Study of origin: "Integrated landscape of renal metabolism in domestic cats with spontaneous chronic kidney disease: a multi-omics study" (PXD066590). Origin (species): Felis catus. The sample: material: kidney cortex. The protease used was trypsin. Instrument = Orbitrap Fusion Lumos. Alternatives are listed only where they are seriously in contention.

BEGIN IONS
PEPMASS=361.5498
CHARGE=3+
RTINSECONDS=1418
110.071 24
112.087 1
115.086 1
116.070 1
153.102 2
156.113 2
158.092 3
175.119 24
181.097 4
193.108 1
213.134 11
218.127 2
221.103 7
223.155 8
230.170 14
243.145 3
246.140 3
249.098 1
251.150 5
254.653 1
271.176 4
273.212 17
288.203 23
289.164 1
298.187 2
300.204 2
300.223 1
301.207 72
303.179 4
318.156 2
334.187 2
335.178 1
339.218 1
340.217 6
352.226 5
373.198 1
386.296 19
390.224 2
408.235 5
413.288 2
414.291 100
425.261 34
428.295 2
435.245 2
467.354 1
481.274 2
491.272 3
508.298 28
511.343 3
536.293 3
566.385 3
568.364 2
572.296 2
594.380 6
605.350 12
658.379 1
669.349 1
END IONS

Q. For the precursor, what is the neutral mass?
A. The m/z less the proton mass (1.00728), all multiplied by 3, is 1081.628 Da.

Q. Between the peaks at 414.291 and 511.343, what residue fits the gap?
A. A gap of 97.052 fits proline (P), residue mass 97.053.

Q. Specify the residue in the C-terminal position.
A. R (arginine).

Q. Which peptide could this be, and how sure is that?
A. [+229.1629]-ALPM[+15.9949]HIR - firm, 99%

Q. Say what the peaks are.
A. b2 (414.291); b1 (301.207); y3 (425.261); y4-CH4SO (508.298); y1 (175.119); immonium H (110.071); y2 (288.203); a2 (386.296); a1 (273.212); tag ion (230.170); y5-CH4SO (605.350); y3(2+) (213.134); internal-HI-CO (223.155); b4-CH4SO (594.380); precursor-CH4SO(3+) (340.217); y3-NH3 (408.235); internal-HI (251.150); y2-NH3 (271.176); y5-CH4SO(2+) (303.179); b3 (511.343); y1-NH3 (158.092); y4 (572.296); b4 (658.379); y5(2+) (335.178); immonium R-NH3 (112.087); y5 (669.349)